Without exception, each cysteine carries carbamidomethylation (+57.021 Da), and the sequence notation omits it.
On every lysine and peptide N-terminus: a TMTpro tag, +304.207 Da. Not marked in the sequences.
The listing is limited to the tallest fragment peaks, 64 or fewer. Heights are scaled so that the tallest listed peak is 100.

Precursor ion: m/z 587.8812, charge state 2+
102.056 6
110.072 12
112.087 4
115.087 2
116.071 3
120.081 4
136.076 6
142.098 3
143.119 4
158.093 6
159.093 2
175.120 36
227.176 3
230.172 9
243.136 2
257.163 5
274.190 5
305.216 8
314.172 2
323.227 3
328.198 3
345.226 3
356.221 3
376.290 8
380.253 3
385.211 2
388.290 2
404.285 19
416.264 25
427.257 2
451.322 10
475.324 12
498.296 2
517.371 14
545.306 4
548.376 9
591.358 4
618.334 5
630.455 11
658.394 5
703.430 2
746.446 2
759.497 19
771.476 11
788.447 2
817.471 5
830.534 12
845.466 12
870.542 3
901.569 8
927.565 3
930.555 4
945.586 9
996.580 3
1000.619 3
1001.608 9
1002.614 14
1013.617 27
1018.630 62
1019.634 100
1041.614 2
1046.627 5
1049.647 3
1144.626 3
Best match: VLLEAAVR, very high
Modifications: only the fixed ones
Molecular formula: C47[13C]7H96N12[15N]2O14
Mass error: +6.2 ppm
Share of listed intensity explained: 37%
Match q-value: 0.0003
Stretches of unproven order: none
Fragment assignments: y1 175.120, y2 274.190, y3 345.226, y4 416.264, y5 545.306, y6 658.394, y7 771.476, b1 404.285, b2 517.371, b3 630.455, b4 759.497, b5 830.534, b6 901.569, y1-NH3 158.093, y2-NH3 257.163, y3-NH3 328.198, a1 376.290, internal-LEA 314.172, internal-LLE 356.221, internal-LEAA 385.211, internal-LLEA 427.257, imm(E) 102.056, imm(R-NH3) 112.087, tag ion 305.216

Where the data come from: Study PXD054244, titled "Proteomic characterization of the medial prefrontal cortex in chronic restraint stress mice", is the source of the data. The sample under study is from Mus musculus. The sample: material: medial prefrontal cortex. The proteins were cleaved with trypsin. Acquisition instrument: Orbitrap Fusion Lumos.